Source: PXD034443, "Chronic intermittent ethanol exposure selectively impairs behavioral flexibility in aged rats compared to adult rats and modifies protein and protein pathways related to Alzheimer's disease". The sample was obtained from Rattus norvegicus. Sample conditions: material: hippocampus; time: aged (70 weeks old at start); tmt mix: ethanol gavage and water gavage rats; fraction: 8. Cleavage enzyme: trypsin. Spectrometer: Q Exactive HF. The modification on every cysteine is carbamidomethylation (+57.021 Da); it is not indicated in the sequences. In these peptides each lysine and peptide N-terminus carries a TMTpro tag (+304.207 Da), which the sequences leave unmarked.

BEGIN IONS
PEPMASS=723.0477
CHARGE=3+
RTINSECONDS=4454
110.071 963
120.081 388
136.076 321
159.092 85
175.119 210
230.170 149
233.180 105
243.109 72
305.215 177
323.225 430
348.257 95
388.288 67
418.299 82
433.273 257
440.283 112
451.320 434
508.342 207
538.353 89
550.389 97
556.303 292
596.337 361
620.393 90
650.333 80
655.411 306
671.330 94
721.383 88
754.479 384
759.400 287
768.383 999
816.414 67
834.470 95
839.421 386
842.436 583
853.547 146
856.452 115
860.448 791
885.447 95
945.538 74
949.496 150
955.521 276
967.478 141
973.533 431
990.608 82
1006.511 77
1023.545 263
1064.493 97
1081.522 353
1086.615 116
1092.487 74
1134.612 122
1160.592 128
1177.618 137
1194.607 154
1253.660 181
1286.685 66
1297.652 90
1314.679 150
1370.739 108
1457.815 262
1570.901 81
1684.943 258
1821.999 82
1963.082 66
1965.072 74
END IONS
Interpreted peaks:
| m/z | ion |
|---|---|
| 768.38 | y6 |
| 110.07 | Imm-H |
| 860.45 | b4 |
| 842.44 | b4-18 |
| 973.53 | b5 |
| 839.42 | y7 |
| 596.34 | b2 |
| 1081.52 | y9 |
| 136.08 | Imm-Y |
| 556.30 | y4 |
| 759.40 | b3 |
| 955.52 | b5-18 |
| 433.27 | b1 |
| 175.12 | y1 |
| 305.22 | tag ion |
| 1194.61 | y10 |
| 967.48 | y8 |
| 1086.62 | b6 |
| 1064.49 | y9-17 |
| 671.33 | y5 |
| 945.54 | a5 |
| 243.11 | internal NQ |
Proposed peptide: QYYTLLNQAPDMLHR - 0.99
Calculated monoisotopic mass: 2166.1216 Da; Matched intensity: 54%; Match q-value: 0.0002; From protein: Ras GTPase-activating protein-binding protein 1 (G3bp1, D3ZYS7); Location: 18-32; Organism: Rattus norvegicus; Precursor neutral mass: 2166.121 Da